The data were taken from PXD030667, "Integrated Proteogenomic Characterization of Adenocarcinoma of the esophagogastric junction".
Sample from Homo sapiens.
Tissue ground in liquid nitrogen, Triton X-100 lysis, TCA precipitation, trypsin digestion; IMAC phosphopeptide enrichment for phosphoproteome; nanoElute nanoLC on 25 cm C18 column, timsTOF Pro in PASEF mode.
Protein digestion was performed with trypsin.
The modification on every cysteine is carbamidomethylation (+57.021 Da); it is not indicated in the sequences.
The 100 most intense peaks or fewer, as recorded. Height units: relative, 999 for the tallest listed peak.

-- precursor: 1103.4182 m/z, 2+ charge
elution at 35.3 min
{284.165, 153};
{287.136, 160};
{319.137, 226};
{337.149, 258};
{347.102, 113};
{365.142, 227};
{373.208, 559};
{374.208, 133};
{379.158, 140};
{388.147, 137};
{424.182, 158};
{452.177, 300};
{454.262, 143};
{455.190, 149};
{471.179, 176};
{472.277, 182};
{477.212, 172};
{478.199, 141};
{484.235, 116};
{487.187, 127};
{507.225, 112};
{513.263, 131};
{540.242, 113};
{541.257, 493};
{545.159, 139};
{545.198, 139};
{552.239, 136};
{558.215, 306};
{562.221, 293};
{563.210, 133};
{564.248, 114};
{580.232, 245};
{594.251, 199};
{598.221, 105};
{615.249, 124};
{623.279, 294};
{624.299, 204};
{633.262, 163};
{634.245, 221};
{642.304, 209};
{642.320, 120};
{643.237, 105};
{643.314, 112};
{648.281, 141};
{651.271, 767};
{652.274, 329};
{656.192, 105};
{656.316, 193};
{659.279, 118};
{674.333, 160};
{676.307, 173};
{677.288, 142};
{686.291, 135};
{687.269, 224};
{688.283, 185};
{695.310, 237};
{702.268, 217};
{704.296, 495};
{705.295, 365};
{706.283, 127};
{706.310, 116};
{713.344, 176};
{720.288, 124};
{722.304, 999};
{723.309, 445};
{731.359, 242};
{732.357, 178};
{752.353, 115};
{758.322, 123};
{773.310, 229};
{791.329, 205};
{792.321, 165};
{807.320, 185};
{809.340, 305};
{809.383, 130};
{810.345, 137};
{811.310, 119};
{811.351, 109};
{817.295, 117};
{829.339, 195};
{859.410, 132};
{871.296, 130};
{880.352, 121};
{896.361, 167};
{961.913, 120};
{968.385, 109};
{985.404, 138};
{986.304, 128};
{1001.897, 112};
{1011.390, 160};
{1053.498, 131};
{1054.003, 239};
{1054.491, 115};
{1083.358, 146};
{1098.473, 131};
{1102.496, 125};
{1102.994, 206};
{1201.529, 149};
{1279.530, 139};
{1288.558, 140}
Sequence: GGSYSQAASSNS(ph)AQGSDVS(ph)LTA selected as M+1, 40% or GGSYSQAASSN(deam)S(ph)AQGSDVS(ph)LTA, 35% or GGSYSQAASSNS(ph)AQGSDVSLT(ph)A selected as M+1, 15%
Taxon: Homo sapiens
Annotated peaks, assuming the first: 471.179 -> y4; 829.339 -> y8; 365.142 -> b4; 452.177 -> b5; 580.232 -> b6; 651.271 -> b7; 722.304 -> b8; 809.340 -> b9; 896.361 -> b10; 373.208 -> y4-H3PO4; 472.277 -> y5-H3PO4; 552.239 -> y5-H2O; 674.333 -> y7-H3PO4; 731.359 -> y8-H3PO4; 811.310 -> y8-H2O; 859.410 -> y9-H3PO4; 1011.390 -> y10-NH3; 562.221 -> b6-H2O; 563.210 -> b6-NH3; 633.262 -> b7-H2O; 634.245 -> b7-NH3; 704.296 -> b8-H2O; 791.329 -> b9-H2O; 792.321 -> b9-NH3; 337.149 -> a4; 424.182 -> a5; 623.279 -> a7; 379.158 -> int YSQ; 388.147 -> int QGSD; 374.208 -> y4-H3PO4 iso1; 652.274 -> b7 iso1; 705.295 -> b8-H2O iso1; 723.309 -> b8 iso1; 732.357 -> y8-H3PO4 iso1; 810.345 -> b9 iso1; 811.351 -> b9 iso2